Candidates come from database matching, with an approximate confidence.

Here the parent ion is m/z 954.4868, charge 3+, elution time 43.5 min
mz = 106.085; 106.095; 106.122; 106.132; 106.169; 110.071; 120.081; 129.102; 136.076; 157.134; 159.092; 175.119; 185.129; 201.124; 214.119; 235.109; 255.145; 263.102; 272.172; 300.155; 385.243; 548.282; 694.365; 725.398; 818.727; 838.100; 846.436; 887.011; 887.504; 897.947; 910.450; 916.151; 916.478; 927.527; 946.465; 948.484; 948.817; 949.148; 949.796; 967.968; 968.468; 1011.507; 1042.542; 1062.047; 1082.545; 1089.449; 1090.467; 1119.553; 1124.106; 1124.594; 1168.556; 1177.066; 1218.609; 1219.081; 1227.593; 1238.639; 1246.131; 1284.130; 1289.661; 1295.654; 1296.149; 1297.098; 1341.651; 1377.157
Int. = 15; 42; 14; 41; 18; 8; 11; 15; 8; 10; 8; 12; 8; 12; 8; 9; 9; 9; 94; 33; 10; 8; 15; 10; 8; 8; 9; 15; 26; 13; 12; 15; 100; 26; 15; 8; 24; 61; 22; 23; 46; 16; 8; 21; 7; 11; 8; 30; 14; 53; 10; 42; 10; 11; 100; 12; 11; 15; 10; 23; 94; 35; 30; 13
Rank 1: DFAPEEERDSVRLFKDAASLLAEPR (confidence 0.90)
Formula: C125H197N35O42; Explained intensity: 28%; Protein match: Oxidoreductase domain protein (Amuc_2166, B2UPU5); Protein positions: 50-74; Stretches of unproven order: D1-F2, A3-D9, S10-K15, A17-E23
Matched peaks:
  120.081 Imm-F
  175.119 y1
  235.109 a2
  255.145 y2-NH3
  263.102 b2
  272.172 y2
  385.243 ASLL internal
  887.011 y16++
  910.450 b15++
  927.527 y9
  948.484 parent-H2O+++
  948.817 parent-NH3+++
  949.148 parent-NH3+++ 13C
  967.968 b16++
  968.468 b16++ 13C
  1042.542 y10
  1089.449 b9
  1295.654 b23++

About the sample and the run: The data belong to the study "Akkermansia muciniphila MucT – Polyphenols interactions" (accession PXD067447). The analysed material came from Akkermansia muciniphila ATCC BAA-835. The study examines how the gut bacterium Akkermansia muciniphila MucT adapts at the proteome level to dietary proanthocyanidins, with attention to iron acquisition and xenosiderophore uptake. Cultures were grown in basal medium with cranberry PACs, grape skin PACs, urolithin A or a vehicle control, in triplicate, and harvested after 12 and 21 hours. Recorded for this sample: strain: MucT (ATCC BAA-835); material: cells; medium: basal medium; treatment: vehicle control; time: 12 h. Proteolysis was carried out with trypsin. MS/MS on Orbitrap Exploris 480, fragmentation by HCD.